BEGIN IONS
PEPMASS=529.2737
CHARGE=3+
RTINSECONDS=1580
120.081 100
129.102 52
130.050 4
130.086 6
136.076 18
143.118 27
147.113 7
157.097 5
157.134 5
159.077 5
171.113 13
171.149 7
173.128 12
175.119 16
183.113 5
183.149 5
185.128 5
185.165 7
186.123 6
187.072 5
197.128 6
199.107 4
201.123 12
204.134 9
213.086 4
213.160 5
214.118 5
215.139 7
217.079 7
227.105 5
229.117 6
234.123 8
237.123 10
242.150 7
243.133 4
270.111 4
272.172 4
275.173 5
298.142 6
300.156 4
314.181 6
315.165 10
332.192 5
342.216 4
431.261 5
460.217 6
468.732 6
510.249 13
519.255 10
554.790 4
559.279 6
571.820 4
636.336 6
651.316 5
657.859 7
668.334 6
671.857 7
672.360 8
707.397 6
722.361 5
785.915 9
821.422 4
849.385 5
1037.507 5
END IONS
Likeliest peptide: AVGKHNDVDTVVNFA
Match confidence: tentative, 50%
Precursor neutral mass: 1584.799 Da
Assignments: immonium F = 120.081; a2 = 143.118; b2 = 171.113; y2 = 237.123; b9-NH3 2+ = 460.217; b9 2+ = 468.732; b10-H2O 2+ = 510.249; b10 2+ = 519.255; b7 = 722.361; b8 = 821.422; b10 = 1037.507

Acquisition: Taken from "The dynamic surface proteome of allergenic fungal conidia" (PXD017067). Conditions of this sample: organism: Alternaria alternata; material: resting conidia. The proteins were cleaved with trypsin. Instrument: Q Exactive.